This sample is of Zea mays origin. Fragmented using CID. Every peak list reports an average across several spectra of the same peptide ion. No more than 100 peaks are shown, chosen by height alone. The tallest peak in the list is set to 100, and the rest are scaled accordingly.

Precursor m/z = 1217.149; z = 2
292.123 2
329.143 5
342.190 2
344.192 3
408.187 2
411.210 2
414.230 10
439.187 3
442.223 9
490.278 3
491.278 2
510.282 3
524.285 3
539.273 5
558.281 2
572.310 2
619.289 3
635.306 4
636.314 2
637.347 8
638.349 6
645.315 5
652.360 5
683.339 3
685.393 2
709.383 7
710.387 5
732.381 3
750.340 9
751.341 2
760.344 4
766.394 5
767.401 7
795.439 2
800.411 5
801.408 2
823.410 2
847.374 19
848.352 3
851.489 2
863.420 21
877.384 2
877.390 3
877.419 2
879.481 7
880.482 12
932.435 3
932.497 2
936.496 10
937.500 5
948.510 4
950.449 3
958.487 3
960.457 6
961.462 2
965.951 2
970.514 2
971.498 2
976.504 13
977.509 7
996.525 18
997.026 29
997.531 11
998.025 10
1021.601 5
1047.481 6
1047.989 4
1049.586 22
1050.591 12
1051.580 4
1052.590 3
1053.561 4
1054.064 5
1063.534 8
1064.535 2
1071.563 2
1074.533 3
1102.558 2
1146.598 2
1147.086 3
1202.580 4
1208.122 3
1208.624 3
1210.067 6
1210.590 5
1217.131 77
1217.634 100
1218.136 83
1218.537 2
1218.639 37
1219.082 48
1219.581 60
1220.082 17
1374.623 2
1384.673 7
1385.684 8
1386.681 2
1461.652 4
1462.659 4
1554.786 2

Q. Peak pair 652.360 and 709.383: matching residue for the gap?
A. The distance between the peaks is 57.023, which fits the residue mass of glycine (G), 57.021.

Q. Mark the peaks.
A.
490.28: y4
637.35: y5 +F
800.41: y6 +Y
970.51: y8 +GL
1071.56: y9 +T
1384.67: y12 +PTD
1554.79: y14 +GL
996.53: y19(2+)
329.14: b4
442.22: b5 +L
539.27: b6 +P
652.36: b7 +L
709.38: b8 +G
766.39: b9 +G
879.48: b10 +L
936.50: b11 +G
1049.59: b12 +L
1053.56: y9-H2O
414.23: a5
851.49: a10
1021.60: a12
1208.12: precursor-H2O(2+)
1217.13: precursor(2+)
638.35: y5 isotope
710.39: b8 isotope
801.41: y6 isotope
937.50: b11 isotope
997.03: y19(2+) isotope
997.53: y19(2+) 2nd isotope
998.03: y19(2+) 3rd isotope
1050.59: b12 isotope
1051.58: b12 2nd isotope
1052.59: b12 3rd isotope
1208.62: precursor-H2O(2+) isotope
1217.63: precursor(2+) isotope
1218.14: precursor(2+) 2nd isotope
1218.64: precursor(2+) 3rd isotope
1385.68: y12 isotope
1386.68: y12 2nd isotope

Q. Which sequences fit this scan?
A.
- AAADLPLGGLGLPTDTGLYFTEIK - 0.99

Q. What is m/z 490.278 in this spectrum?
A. mz=490.278; ion=y4; description=the last 4 residues (TEIK), charge 1+